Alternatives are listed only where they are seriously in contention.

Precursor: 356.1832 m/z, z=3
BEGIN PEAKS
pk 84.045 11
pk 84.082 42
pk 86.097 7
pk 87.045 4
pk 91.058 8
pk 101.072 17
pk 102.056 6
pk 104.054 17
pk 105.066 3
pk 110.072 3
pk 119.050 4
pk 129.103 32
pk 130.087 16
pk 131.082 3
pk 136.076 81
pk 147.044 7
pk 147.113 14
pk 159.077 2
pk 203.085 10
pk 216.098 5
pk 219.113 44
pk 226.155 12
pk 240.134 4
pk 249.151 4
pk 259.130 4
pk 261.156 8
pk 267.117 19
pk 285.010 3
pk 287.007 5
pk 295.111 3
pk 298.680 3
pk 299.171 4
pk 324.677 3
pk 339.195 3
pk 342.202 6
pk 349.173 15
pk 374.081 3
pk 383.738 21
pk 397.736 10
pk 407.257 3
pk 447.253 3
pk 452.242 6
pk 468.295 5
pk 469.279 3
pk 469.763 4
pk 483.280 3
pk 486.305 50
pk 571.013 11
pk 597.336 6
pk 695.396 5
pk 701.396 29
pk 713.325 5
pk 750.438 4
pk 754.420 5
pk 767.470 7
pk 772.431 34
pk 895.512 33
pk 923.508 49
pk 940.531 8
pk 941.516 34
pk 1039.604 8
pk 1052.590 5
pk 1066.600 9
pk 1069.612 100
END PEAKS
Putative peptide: YMASQPKNK
P(correct): 99%
Lower-ranked matches: none
Chemical formula: C46H75N13O14S; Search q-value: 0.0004; Protein's organism: Homo sapiens; Precursor neutral mass: 1065.528 Da
Fragment matches:
y1 147.113
y2 261.156
y2^2 131.082
y4 486.305
y6 701.396
y7 772.431
y8^2 452.242
b2 295.111
y1-18 129.103
y1-17 130.087
y4-18 468.295
y4-17 469.279
y5-17 597.336
y5-17^2 299.171
y7-18 754.420
a2 267.117
immonium Q-17 84.045
immonium K-17 84.082
immonium Q 101.072
immonium M 104.054
immonium Y 136.076

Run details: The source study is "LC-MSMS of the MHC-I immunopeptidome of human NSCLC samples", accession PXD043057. Source species: Homo sapiens. Sample conditions: material: lung tumor tissue; clinical group: non-small cell lung carcinoma; extract: MHC class I immunoprecipitation (W6/32), eluted peptides. Which protease was used? None; the peptides were measured undigested. The mass spectrometer was orbitrap.